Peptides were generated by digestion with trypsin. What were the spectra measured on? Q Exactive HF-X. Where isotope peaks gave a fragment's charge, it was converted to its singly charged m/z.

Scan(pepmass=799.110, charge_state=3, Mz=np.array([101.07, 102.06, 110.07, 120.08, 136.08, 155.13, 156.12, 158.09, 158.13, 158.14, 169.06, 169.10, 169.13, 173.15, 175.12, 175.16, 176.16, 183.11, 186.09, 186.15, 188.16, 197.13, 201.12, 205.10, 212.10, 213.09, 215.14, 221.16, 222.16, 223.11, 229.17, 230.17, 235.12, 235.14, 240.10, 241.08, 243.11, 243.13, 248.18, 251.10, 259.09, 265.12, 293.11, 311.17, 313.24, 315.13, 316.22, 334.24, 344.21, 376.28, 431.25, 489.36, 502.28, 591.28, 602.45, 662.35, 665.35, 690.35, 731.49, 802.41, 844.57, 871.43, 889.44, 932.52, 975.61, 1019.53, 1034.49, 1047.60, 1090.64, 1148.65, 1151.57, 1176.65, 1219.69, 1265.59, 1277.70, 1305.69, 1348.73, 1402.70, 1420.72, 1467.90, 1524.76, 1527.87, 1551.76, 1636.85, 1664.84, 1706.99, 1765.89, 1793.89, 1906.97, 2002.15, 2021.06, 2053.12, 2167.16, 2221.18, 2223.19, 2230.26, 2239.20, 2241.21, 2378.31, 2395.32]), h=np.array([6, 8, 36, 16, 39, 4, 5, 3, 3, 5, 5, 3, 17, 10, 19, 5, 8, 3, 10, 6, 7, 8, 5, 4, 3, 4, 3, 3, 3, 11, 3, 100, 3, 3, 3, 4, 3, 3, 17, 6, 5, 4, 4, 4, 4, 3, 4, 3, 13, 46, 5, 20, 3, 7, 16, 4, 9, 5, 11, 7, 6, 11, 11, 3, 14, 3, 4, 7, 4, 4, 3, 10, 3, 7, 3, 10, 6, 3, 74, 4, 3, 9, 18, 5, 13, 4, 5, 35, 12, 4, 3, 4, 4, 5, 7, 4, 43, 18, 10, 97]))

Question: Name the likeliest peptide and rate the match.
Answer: (+229.16)-NSC(+57.02)VK(+229.16)EEDMLELLK(+229.16)
Conf.: 0.99

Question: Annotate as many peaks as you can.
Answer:
immonium E	102.06
intact tag	230.17
a1	316.22
b1	344.21
y1	376.28
b2	431.25
y2	489.36
b3	591.28
y3	602.45
a4	662.35
b4	690.35
y4	731.49
y5	844.57
y6	975.61
b5	1047.60
y7	1090.64
a6	1148.65
b6	1176.65
y8	1219.69
a7	1277.70
b7	1305.69
y9	1348.73
b8-18	1402.70
b8	1420.72
b9	1551.76
a10	1636.85
b10	1664.84
a11	1765.89
b11	1793.89
b12	1906.97
p	2395.32